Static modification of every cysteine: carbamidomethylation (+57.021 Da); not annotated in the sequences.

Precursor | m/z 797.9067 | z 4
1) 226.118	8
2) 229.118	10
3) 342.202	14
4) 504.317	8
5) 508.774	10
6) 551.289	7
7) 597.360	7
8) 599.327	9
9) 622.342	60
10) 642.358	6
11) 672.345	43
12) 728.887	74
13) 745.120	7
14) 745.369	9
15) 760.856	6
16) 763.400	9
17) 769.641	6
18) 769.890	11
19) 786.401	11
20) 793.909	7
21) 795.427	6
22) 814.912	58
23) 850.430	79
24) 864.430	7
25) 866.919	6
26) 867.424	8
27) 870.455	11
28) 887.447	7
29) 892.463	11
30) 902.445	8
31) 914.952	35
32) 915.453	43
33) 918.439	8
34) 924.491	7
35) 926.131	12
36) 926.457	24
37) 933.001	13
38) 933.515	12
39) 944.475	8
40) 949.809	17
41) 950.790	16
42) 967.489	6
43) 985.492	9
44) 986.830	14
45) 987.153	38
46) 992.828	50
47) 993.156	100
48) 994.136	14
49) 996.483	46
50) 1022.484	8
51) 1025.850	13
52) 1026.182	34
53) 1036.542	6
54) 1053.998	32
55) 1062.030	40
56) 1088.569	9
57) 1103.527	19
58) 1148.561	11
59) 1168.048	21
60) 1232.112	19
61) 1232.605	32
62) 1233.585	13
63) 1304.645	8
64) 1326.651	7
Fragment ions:
m/z 508.774: y7(2+)
m/z 672.345: y10(2+)
m/z 728.887: y11(2+)
m/z 786.401: y12(2+)
m/z 814.912: y13(2+)
m/z 850.430: y14(2+)
m/z 914.952: y15(2+)
m/z 996.483: y16(2+)
m/z 1053.998: y17(2+)
m/z 1103.527: y18(2+)
m/z 1168.048: y19(2+)
m/z 1232.112: y20(2+)
m/z 864.430: y21(3+)
m/z 902.445: y22(3+)
m/z 926.131: y23(3+)
m/z 949.809: y24(3+)
m/z 992.828: y25(3+)
m/z 1025.850: y26(3+)
m/z 342.202: b3
m/z 599.327: b11(2+)
m/z 866.919: b16(2+)
m/z 1326.651: y10-17
m/z 229.118: internal VE
m/z 867.424: b16(2+) M+1
m/z 915.453: y15(2+) M+1
m/z 993.156: y25(3+) M+1
m/z 1026.182: y26(3+) M+1
m/z 1232.605: y20(2+) M+1
Ranked matches:
1. IVEAANKKEVDYEAGDIPTEWEAWIRR (99%)
Modified residues: none
Monoisotopic mass: 3187.5938 Da
Precursor error: +1.2 ppm
Explained intensity: 64%
Bonds covered: 18 of 26
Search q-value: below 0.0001
From protein: NADH dehydrogenase [ubiquinone] 1 alpha subcomplex assembly factor 2 (NDUFAF2, Q8N183)
Location: 51-77
Precursor neutral mass: 3187.598 Da

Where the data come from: Species listed for the study: Homo sapiens and Mus musculus. The proteins had been digested by trypsin. Which instrument? Q Exactive.